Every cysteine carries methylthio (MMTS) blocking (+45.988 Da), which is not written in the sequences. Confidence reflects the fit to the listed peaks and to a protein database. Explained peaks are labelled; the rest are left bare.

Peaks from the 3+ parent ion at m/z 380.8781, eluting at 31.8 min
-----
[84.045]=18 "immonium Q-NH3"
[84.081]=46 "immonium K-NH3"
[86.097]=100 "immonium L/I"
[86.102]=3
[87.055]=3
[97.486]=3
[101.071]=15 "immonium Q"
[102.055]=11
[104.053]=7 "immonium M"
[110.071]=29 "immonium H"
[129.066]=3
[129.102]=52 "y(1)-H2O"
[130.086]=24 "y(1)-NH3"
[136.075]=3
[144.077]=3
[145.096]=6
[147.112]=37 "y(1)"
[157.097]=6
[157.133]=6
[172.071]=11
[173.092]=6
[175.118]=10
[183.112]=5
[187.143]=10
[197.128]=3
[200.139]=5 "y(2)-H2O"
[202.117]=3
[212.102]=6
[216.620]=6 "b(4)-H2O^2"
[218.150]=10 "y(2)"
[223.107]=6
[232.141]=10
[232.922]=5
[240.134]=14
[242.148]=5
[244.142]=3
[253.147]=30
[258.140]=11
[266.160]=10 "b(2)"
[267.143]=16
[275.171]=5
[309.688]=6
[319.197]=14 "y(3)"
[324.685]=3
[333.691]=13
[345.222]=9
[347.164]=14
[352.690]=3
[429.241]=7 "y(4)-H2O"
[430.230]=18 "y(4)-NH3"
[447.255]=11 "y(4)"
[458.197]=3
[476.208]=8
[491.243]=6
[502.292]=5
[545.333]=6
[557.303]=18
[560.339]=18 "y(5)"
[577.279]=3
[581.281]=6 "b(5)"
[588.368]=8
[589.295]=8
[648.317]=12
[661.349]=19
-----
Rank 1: HKPSMLQTAK
Estimated confidence: firm
Alternative assignments: n/a
Mods: none; Molecular formula: C49H85N15O14S; Precursor error: +0.3 ppm; Intensity explained: 56%; Cleavages seen: 6 of 9; Protein's organism: Saccharomyces cerevisiae; Residues whose order the peaks leave open: H1-K2, P3-M5

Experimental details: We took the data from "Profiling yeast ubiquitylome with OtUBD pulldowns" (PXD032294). The origin of the sample is Saccharomyces cerevisiae. Experimental condition: material: whole cell lysate, affinity pulldown eluate; medium: YPD; time: mid-exponential phase. Proteolysis: trypsin. The data come from Q Exactive.